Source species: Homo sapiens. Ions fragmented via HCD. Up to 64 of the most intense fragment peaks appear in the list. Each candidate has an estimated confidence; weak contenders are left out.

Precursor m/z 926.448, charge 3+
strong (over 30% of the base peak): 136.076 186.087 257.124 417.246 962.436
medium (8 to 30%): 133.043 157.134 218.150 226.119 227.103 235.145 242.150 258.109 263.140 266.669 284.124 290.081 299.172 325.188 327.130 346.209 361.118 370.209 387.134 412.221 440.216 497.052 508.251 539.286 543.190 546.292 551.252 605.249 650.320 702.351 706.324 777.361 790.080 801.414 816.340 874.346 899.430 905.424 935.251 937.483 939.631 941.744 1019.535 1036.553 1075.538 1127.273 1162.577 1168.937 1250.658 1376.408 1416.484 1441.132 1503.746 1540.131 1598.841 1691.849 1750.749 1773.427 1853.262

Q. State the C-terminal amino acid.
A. K, that is, lysine.

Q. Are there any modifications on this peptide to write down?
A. Reportable modification: yes; carbamidomethylation on C21.

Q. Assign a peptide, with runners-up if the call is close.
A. ANAIQPDNIVYVMDASIGQAC[Carbamidomethyl]EAQAK
Confidence: 99%
Competing matches: nothing close

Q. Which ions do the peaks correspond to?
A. 962.436 y9+ | 257.124 b3+ | 136.076 Y immonium | 417.246 y4+ | 186.087 b2+ | 440.216 int. PDNI | 370.209 b4+ | 706.324 y6+ | 702.351 int. PDNIVY | 539.286 int. PDNIV | 218.150 y2+ | 777.361 y7+ | 1036.553 b10+ | 1019.535 b10-NH3+ | 346.209 y3+ | 1075.538 y10+ | 905.424 y8+ | 133.043 C(cam) immonium | 290.081 int. C[Carbamidomethyl]E | 361.118 int. AC[Carbamidomethyl]E | 235.145 int. VY-CO | 299.172 int. NAI | 937.483 b9+ | 546.292 y5+ | 263.140 int. VY | 242.150 int. IQ | 226.119 int. QP | 327.130 int. PDN

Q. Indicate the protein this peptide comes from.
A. Signal recognition particle subunit SRP54 (SRP54, P61011), residues 209 to 234.

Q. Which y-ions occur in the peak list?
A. y2, y3, y4, y5, y6, y7, y8, y9 and y10.

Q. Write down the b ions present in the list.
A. b2, b3, b4, b9 and b10.

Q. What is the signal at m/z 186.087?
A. m/z 186.087 is assigned as b2+, that is, the first 2 residues (AN), charge 1+.